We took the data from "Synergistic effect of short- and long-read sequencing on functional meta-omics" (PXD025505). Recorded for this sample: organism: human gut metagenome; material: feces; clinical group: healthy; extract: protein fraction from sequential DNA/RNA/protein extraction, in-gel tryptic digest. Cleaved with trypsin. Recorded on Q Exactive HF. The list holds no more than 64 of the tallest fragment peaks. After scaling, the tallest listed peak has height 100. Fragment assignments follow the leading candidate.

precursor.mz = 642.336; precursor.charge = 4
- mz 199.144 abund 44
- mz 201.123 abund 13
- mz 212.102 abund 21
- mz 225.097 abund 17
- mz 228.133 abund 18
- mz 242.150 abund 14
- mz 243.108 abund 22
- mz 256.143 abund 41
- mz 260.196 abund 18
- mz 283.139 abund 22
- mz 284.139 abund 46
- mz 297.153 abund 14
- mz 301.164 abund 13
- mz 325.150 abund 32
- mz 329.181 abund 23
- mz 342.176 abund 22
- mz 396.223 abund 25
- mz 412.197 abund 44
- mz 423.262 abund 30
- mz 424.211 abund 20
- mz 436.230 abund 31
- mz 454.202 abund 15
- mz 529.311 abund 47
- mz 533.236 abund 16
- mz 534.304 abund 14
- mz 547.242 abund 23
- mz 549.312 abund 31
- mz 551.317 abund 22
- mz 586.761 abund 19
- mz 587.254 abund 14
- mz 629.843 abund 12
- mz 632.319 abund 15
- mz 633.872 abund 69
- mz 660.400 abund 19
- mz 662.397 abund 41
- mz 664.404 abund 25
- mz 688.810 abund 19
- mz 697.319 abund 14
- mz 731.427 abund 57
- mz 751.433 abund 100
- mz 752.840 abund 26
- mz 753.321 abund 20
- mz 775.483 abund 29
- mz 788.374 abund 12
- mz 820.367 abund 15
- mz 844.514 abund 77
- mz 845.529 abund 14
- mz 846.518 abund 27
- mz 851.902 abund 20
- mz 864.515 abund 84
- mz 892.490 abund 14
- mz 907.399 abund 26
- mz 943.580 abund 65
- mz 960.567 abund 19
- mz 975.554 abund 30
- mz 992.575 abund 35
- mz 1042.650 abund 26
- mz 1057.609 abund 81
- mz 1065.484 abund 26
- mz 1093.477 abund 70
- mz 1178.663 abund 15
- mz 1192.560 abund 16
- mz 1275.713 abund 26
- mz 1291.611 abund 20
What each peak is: {"751.433": "y6", "864.515": "y7", "412.197": "internal-PWQ", "199.144": "b2", "992.575": "y8", "975.554": "y8-NH3", "423.262": "y3", "846.518": "y7-H2O", "1275.713": "y10", "664.404": "y5", "329.181": "internal-QIS", "551.317": "y4", "1291.611": "b12", "424.211": "b5-H2O", "851.902": "b15^2", "260.196": "y2", "1178.663": "y9", "629.843": "y10-NH3^2"}
Top hit: VVGGEDARPHSWPWQISLQYLK - 90%
PTMs: none
Theoretical neutral mass: 2565.3128 Da
Intensity explained: 31%
Bond coverage: 10 of 21
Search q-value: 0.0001
Precursor neutral mass: 2565.315 Da
Order not fixed by the main ion series: G3-W12, L21-K22